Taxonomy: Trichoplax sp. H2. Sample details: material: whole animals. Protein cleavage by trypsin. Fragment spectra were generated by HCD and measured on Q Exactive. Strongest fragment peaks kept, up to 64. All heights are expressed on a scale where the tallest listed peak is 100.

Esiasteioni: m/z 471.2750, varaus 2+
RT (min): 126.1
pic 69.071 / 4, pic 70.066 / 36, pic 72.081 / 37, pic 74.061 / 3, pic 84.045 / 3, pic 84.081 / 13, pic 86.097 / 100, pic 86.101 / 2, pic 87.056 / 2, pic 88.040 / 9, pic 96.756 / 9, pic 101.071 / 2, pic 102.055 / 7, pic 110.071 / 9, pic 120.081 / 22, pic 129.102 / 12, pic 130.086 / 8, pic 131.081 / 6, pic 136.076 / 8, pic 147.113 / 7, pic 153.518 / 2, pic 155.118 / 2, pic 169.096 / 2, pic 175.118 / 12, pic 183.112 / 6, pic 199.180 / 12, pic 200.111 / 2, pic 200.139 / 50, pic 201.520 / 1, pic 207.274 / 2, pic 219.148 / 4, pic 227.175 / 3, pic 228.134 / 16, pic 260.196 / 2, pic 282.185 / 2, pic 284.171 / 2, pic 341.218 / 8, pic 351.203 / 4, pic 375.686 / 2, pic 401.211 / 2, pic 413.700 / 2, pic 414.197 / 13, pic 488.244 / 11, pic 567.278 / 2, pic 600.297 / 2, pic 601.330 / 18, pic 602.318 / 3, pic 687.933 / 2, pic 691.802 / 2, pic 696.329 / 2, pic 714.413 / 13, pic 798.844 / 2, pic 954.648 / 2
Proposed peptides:
* NLIISPER, confident, 98%
Calculated monoisotopic mass: 940.5342 Da; Explained intensity: 57%; Source protein: Splicing factor 3B subunit 1 (TRIADDRAFT_54034, B3RQX5); Location: 119-126; Residues whose order the peaks leave open: N1-L2, P6-E7
Ions assigned: 175.118 y1 | 401.211 y3 | 488.244 y4 | 601.330 y5 | 714.413 y6 | 228.134 b2 | 341.218 b3 | 87.056 a1 | 200.139 a2 | 199.180 int. LI-CO | 227.175 int. LI | 70.066 immonium P | 84.045 immonium E-H2O | 86.097 immonium L/I | 102.055 immonium E